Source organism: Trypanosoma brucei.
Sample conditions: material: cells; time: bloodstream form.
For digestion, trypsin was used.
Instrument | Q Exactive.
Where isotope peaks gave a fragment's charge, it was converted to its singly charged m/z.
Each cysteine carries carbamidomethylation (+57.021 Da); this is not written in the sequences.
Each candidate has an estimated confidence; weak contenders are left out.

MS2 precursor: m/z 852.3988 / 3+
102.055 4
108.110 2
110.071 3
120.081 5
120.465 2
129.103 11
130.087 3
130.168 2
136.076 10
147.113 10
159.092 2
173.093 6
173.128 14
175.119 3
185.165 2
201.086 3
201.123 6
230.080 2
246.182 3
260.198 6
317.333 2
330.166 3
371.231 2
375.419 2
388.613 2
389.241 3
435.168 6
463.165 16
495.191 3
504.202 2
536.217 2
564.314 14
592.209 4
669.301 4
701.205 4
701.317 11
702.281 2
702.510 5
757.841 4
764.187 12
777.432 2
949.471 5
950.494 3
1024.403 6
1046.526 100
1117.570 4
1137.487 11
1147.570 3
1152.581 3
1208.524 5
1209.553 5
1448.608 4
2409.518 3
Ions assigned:
147.113 y1 +K
246.182 y2 +V
564.314 y5 +GFN
777.432 y7 +NV
949.471 y9 +GD
1046.526 y10 +P
1147.570 y11 +T
201.123 b2 +SI
330.166 b3 +E
1024.403 b8
1137.487 b9 +L
1208.524 b10 +A
669.301 b11 2+ +E
129.103 y1-H2O
130.087 y1-NH3
504.202 b8-NH3 2+
173.128 a2
173.093 int AT
201.086 int AE
102.055 imm E
110.071 imm H
120.081 imm F
Best match: SIEM[Dioxidation]HHEQLAEATPGDNVGFNVK (confidence 0.85)
Mods: dioxidation on M4 | Molecular formula: C108H167N31O39S | Explained intensity: 63% | Bond coverage: 13 of 22 | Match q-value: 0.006